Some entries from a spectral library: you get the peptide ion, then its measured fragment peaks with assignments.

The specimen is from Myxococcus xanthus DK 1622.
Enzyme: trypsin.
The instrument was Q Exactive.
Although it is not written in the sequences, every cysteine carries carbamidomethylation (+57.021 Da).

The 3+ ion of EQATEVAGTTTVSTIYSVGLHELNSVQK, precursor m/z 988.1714
(212.103 5)
(213.087 16) <internal TE-H2O>
(215.140 8) <internal TI>
(228.132 4)
(229.118 6) <internal EV>
(230.113 7) <a2>
(231.098 16) <internal TE>
(240.098 72) <b2-H2O>
(240.133 4)
(241.081 19) <b2-NH3>
(254.148 7)
(257.160 7) <y2-H2O>
(258.108 48) <b2>
(258.145 9) <y2-NH3>
(263.142 16)
(275.172 15) <y2>
(283.142 15)
(284.124 27) <internal ATE-H2O>
(284.160 6)
(284.196 5)
(302.135 9) <internal ATE>
(311.135 55) <b3-H2O>
(329.146 29) <b3>
(330.166 15) <internal TEV>
(334.178 8)
(352.188 35)
(366.771 5)
(371.195 5)
(384.185 7)
(394.171 64)
(395.164 7)
(401.203 19) <internal ATEV>
(412.183 36) <b4-H2O>
(430.193 8) <b4>
(442.229 5)
(461.273 10) <y4>
(472.238 5)
(494.271 5)
(495.258 6)
(513.267 6)
(523.213 49)
(524.207 6)
(529.262 8)
(536.252 5)
(541.227 37) <b5-H2O>
(542.219 7) <b5-NH3>
(559.242 15) <b5>
(575.313 16) <y5>
(582.281 5)
(594.295 6)
(612.305 5)
(622.283 17)
(640.297 22) <b6-H2O>
(658.309 7) <b6>
(676.315 5)
(683.330 5)
(688.396 15) <y6>
(701.351 5) <a7>
(711.330 9) <b7-H2O>
(725.373 6)
(728.426 6)
(729.348 7) <b7>
(743.398 5)
(813.417 5)
(817.438 21) <y7>
(887.971 5) <y16++>
(888.459 6)
(912.496 5)
(924.468 7)
(937.493 9) <y17++>
(954.502 35) <y8>
(970.523 28)
(979.521 19) <y18-NH3++>
(1013.584 8)
(1038.557 6) <y19++>
(1039.061 16)
(1039.544 7)
(1067.581 6) <y9>
(1108.579 8) <y21-H2O++>
(1109.600 7)
(1117.589 36) <y21++>
(1121.579 8)
(1124.604 78) <y10>
(1144.600 15) <y22-NH3++>
(1153.109 46) <y22++>
(1154.092 27)
(1202.631 16) <y23++>
(1223.672 20) <y11>
(1267.640 6)
(1277.661 18)
(1310.706 52) <y12>
(1353.729 10)
(1473.773 100) <y13>
(1586.860 19) <y14>
(1587.841 19)
(1623.856 10)
(1624.899 8)
(1687.894 27) <y15>
(1774.930 52) <y16>
Conf.: 99%

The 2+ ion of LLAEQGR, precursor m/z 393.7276
(60.057 6)
(70.066 20)
(72.082 9)
(74.061 3)
(84.045 3) <Imm-E-H2O>
(84.082 3)
(86.097 100) <Imm-L/I>
(101.071 3) <Imm-Q>
(102.055 5) <Imm-E>
(110.072 2)
(112.087 5) <Imm-R-NH3>
(115.087 1)
(116.071 1)
(129.103 5)
(130.086 2)
(136.076 2)
(141.102 1)
(143.082 2)
(147.113 5)
(155.081 2)
(157.108 2) <y1-H2O>
(157.134 7) <internal LA-CO>
(158.093 4) <y1-NH3>
(173.092 2) <internal AE-CO>
(173.129 2)
(175.119 14) <y1>
(183.149 2)
(185.128 3) <internal LA>
(186.124 2)
(199.180 37) <a2>
(201.087 2) <internal AE>
(204.134 4)
(225.171 2)
(226.119 1)
(227.067 2)
(227.175 12) <b2>
(232.141 2) <y2>
(244.166 1)
(259.141 2)
(272.171 1)
(284.663 2)
(301.187 12)
(301.661 6)
(315.681 4)
(343.173 2) <y3-NH3>
(360.199 8) <y3>
(364.228 1)
(371.739 2)
(385.238 12)
(489.241 7) <y4>
(505.262 2)
(511.337 2)
(517.309 2)
(533.304 2)
(560.279 45) <y5>
(602.316 2)
(630.391 3)
(673.364 12) <y6>
(687.376 2)
(727.449 1)
Conf.: 99%

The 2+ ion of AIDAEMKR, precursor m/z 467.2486
(66.802 3)
(69.071 1)
(70.030 3)
(70.066 22)
(72.082 8)
(74.061 3)
(84.045 5) <Imm-E-H2O>
(84.081 10) <Imm-K-NH3>
(86.097 100) <Imm-L/I>
(87.056 7)
(88.040 9) <Imm-D>
(101.071 4)
(102.056 7) <Imm-E>
(104.053 1) <Imm-M>
(110.072 5)
(112.087 2) <Imm-R-NH3>
(113.071 1)
(115.087 1)
(120.081 2)
(126.055 2)
(129.102 11)
(130.086 5)
(133.043 5)
(136.076 11)
(140.071 1)
(141.066 3)
(141.102 2)
(147.113 9)
(154.050 3)
(155.118 2)
(157.134 84) <a2>
(158.093 7) <y1-NH3>
(159.077 5) <internal DA-CO>
(159.092 1)
(161.038 2)
(169.097 1)
(169.133 6)
(171.076 3)
(173.128 2)
(175.119 12) <y1>
(183.112 2)
(184.072 2)
(185.056 2)
(185.092 2)
(185.129 18) <b2>
(186.088 1)
(187.072 2) <internal DA>
(189.087 12)
(199.180 3)
(201.106 2)
(201.124 3) <internal ID-CO>
(202.082 2)
(204.134 3)
(215.139 1)
(217.082 9)
(229.099 3)
(229.121 2) <internal ID>
(230.077 2)
(230.150 1)
(246.127 28)
(248.160 5)
(262.142 1)
(274.122 4)
(286.104 3)
(302.098 7)
(304.115 2)
(312.166 2)
(329.191 4)
(333.184 2)
(335.193 9)
(361.198 4)
(371.120 2)
(375.200 4)
(387.189 2)
(403.165 1)
(415.181 3)
(428.262 1)
(429.266 2)
(431.729 1) <y7++>
(448.277 7)
(461.246 5)
(502.216 2)
(515.295 5)
(532.284 6)
(563.304 4) <y4>
(574.311 4)
(629.382 3)
(634.340 6) <y5>
(643.313 2)
(652.343 3)
(661.326 13)
(703.351 3)
(706.359 2)
(715.415 3)
(716.414 11)
(731.360 2) <y6-H2O>
(732.345 3) <y6-NH3>
(749.368 37) <y6>
(828.356 2)
(862.454 1) <y7>
Conf.: 90%